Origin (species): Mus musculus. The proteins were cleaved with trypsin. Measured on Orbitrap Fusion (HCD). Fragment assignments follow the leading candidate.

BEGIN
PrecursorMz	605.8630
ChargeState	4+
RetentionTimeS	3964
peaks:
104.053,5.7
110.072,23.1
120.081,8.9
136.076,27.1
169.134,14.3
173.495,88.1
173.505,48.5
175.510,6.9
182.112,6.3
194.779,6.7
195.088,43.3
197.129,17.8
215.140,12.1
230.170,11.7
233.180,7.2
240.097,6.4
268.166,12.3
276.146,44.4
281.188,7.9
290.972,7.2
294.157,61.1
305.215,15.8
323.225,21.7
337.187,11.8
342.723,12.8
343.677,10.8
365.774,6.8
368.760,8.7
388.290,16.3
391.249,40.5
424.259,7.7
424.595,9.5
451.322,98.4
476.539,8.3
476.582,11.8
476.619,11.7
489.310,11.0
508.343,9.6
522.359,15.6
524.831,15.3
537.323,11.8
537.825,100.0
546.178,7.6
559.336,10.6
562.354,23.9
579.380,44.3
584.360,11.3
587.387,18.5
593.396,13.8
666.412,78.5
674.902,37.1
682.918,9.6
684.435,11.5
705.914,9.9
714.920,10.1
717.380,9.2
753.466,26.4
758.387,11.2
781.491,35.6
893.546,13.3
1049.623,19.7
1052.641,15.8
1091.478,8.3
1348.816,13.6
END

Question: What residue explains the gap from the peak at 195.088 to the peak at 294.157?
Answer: The gap amounts to 99.069; the matching residue is valine (V) at residue mass 99.068.

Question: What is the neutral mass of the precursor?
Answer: 2419.423 Da, obtained as 4 × (m/z − 1.00728).

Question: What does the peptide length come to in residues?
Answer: It has 18 residues.

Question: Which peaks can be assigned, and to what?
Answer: 537.825: b8++, 451.322: y1, 666.412: y3, 294.157: b3, 276.146: b3-H2O, 579.380: y2, 195.088: b2, 781.491: int(PPPGK[+304.2071]), 562.354: y2-NH3, 110.072: Imm-H, 587.387: int(PGK[+304.2071]), 197.129: int(VP), 305.215: cleaved tag, 169.134: int(VP-CO), 893.546: y5, 268.166: int(PVA), 684.435: int(PPGK[+304.2071]), 714.920: b12++, 705.914: b12-H2O++, 424.595: b10+++ 13C, 424.259: b10+++

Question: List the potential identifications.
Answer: HGVPPPGK[+304.2071]PVASVNISQK[+304.2071] (0.99)

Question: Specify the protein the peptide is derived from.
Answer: Tyrosine-protein phosphatase non-receptor type 23 (Ptpn23, Q6PB44), residues 1516 to 1533.